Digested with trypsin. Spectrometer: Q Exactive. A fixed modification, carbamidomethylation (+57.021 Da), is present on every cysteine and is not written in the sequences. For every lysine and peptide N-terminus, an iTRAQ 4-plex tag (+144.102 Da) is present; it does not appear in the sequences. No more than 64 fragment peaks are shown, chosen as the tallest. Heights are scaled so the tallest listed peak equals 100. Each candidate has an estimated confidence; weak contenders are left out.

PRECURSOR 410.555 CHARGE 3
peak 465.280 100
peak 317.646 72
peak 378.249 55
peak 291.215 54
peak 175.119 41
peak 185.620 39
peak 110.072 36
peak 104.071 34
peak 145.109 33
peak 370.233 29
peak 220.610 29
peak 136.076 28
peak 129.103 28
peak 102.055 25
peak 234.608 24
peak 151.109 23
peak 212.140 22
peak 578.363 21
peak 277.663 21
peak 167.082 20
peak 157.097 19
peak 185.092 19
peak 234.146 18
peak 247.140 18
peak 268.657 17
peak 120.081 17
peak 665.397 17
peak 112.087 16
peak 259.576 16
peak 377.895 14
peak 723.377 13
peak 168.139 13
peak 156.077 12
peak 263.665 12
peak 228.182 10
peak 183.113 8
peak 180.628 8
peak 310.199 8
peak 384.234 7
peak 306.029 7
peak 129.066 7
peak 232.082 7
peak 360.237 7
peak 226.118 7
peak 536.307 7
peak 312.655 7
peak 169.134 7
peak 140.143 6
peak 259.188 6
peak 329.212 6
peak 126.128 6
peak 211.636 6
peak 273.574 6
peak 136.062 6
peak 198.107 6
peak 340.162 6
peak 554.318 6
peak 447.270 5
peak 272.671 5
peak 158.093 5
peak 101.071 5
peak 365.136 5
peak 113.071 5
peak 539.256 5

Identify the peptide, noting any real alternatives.
RS(+79.97)PSLSSK
Estimated confidence: almost certain, 99%
Alternatives: nothing close

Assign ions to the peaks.
y3 at 465.28, b4-H2O^2 at 317.65, y2 at 378.25, y1 at 291.22, b2-H3PO4^2 at 185.62, intact tag at 145.11, b2-H3PO4 at 370.23, b2^2 at 234.61, b1^2 at 151.11, y4 at 578.36, b4-H3PO4^2 at 277.66, internal PS-H2O at 167.08, internal PS-CO at 157.10, internal PS at 185.09, b3-H3PO4^2 at 234.15, y5 at 665.40, immonium R-NH3 at 112.09, parent-H3PO4^3 at 377.90, y2-H2O at 360.24, b4-H3PO4 at 554.32, y3-H2O at 447.27

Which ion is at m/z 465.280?
The peak at m/z 465.280 is the ion y3, which here means the last 3 residues (SSK), charge 1+.

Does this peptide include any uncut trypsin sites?
After R1; 1 in total.

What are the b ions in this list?
b1 and b2.

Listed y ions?
y1, y2, y3, y4 and y5.